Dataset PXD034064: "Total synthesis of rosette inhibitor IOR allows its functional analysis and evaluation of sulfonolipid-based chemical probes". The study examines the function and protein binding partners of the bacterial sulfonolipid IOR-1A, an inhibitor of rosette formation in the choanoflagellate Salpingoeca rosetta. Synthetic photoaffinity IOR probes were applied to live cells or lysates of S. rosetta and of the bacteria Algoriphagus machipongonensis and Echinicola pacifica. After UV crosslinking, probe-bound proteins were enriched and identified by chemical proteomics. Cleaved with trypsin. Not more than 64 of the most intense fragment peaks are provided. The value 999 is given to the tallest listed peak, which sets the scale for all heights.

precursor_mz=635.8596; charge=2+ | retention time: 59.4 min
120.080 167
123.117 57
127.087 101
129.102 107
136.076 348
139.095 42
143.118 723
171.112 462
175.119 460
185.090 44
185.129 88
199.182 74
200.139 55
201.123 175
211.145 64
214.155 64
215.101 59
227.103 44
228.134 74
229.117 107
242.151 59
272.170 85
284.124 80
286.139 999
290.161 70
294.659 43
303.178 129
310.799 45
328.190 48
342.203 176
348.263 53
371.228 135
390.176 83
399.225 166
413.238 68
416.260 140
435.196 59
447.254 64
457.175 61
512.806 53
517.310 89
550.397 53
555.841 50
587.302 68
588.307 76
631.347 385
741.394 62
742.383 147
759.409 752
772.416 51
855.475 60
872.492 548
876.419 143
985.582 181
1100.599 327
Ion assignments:
143.118  a2
171.112  b2
175.119  y1
201.123  internal-DL-CO
214.155  internal-LQ-CO
215.101  internal-VD
229.117  internal-DL
242.151  internal-LQ
286.139  b3
303.178  y2
342.203  internal-DLL
371.228  a4
399.225  b4
416.260  y3
517.310  y4
631.347  y5
741.394  y6-H2O
742.383  y6-NH3
759.409  y6
855.475  y7-NH3
872.492  y7
985.582  y8
1100.599  y9
Peptide call: AVDLLQNTLQR 99%
Modifications: none
Calculated mass: 1269.7041 Da
Share of listed intensity explained: 72%
Backbone bonds with an ion: 9 of 10
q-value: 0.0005
Source protein: Exportin-1/Importin-beta-like domain-containing protein (PTSG_07708, F2UHJ2)
Protein positions: 594-604